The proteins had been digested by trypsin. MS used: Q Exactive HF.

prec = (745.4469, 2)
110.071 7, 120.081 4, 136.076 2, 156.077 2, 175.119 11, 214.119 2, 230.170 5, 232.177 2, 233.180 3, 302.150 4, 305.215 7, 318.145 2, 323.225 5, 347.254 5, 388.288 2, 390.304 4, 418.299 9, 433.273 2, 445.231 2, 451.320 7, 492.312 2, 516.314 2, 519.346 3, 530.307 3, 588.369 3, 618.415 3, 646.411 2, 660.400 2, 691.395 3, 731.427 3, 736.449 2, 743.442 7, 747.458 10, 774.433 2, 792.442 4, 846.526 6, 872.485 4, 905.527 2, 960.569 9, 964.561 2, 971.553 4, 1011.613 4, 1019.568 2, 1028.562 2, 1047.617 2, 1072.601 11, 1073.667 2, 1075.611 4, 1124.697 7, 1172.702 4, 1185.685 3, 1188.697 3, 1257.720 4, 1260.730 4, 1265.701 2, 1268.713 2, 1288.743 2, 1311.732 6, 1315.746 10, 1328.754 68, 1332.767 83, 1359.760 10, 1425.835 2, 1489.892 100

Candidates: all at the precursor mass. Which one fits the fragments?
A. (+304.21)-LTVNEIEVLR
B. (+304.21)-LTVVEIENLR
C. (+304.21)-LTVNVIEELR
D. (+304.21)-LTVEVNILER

Option D. b and y ions with a match: 8 for A, 8 for B, 8 for C and 11 for D.

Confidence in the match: 0.99
Peaks accounted for: 175.119 (y1), 305.215 (whole tag), 390.304 (a1), 418.299 (b1), 519.346 (b2), 618.415 (b3), 736.449 (parent-18^2), 743.442 (y6), 747.458 (b4), 846.526 (b5), 872.485 (y7), 960.569 (b6), 971.553 (y8), 1072.601 (y9), 1489.892 (parent)